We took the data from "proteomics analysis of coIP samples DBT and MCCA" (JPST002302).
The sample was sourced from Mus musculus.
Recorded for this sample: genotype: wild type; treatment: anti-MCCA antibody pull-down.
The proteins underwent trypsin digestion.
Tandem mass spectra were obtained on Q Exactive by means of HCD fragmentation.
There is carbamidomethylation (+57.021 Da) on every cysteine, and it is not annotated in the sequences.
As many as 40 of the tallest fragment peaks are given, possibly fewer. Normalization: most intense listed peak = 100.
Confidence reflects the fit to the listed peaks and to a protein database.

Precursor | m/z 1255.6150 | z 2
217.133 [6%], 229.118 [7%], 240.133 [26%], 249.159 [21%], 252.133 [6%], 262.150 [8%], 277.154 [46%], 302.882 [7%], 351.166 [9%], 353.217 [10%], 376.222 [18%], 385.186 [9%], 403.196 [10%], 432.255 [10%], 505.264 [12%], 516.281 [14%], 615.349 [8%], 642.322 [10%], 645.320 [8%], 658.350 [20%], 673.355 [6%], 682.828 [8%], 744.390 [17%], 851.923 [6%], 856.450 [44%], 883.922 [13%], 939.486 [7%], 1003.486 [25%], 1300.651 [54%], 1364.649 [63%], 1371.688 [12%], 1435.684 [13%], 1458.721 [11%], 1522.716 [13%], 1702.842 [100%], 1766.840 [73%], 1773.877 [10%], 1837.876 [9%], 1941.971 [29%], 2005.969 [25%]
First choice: LYVEPAAPFSAPTYM[Oxidation]PTPEAVSR - 99%
Modified residues: oxidation on M15
Calculated mass: 2509.2199 Da
Explained intensity: 89%
Cleavages seen: 13 of 22
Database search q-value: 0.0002
Organism: Mus musculus
Stretches of unproven order: L1-Y2, P5-A6, P8-F9, P12-Y14, P16-T17, P18-E19, A20-V21, S22-R23
Peak labels: y2 262.150, y4 432.255, y6 658.350, y8 856.450, y9 1003.486, y12 1364.649, y12++ 682.828, y13 1435.684, y14 1522.716, y16 1766.840, y16++ 883.922, y17 1837.876, y19 2005.969, b2 277.154, b3 376.222, b4 505.264, b6 673.355, b7 744.390, y9-CH4SO 939.486, y12-CH4SO 1300.651, y13-CH4SO 1371.688, y14-CH4SO 1458.721, y16-CH4SO 1702.842, y16-CH4SO++ 851.923, y17-CH4SO 1773.877, y19-CH4SO 1941.971, a2 249.159, internal VE 229.118, internal PAA 240.133, internal APFS 403.196